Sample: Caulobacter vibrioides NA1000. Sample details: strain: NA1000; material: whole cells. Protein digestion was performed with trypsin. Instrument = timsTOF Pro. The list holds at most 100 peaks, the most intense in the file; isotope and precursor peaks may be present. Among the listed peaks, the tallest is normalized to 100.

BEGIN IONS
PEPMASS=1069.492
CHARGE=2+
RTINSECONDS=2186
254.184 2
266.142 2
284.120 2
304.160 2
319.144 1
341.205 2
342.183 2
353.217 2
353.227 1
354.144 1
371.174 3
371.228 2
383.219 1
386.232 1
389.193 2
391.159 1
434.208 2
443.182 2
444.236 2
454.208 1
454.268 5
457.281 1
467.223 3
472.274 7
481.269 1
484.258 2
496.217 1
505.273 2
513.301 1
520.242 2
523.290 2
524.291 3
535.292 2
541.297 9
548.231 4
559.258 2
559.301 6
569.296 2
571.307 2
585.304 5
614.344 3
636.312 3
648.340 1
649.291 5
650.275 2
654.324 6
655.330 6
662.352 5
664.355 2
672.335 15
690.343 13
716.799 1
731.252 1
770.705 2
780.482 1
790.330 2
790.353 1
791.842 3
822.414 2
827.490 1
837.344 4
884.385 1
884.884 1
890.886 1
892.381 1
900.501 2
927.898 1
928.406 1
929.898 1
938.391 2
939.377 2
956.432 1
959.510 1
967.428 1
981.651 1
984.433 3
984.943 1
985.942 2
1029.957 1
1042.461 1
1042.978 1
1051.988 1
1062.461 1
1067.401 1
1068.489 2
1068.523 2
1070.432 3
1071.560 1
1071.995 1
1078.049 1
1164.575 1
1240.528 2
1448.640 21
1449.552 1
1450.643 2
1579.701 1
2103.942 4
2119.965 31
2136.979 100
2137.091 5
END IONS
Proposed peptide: AVLSTSMPLGNETGMTDEER
Certainty: very strong, 99%
Formula: C86H144N24O35S2; Calculated mass: 2136.9667 Da; Explained intensity: 30%; Bond coverage: 13 of 19; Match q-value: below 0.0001; Protein: Cytochrome c domain membrane protein (CCNA_02690, A0A0H3C9R9); Protein's organism: Caulobacter vibrioides; Residues whose order the peaks leave open: A1-V2, P8-L9, G10-N11, G14-M15, D17-E18, E19-R20
Peak labels:
ion	m/z
y13	1448.640
b7-H2O	672.335
b7	690.343
b6-H2O	541.297
b5	472.274
b6	559.301
a7	662.352
b5-H2O	454.268
y5	649.291
y7	837.344
y4	548.231
y18^2	984.433
b4-H2O	353.217
b9	900.501
y14^2	790.330
y2	304.160
int(MPL)	342.183
y8	938.391
b4	371.228
y16^2+i	884.884
y18^2+i	984.943
y16^2	884.385
y17^2+i	928.406
y14	1579.701
y17^2	927.898
b11	1071.560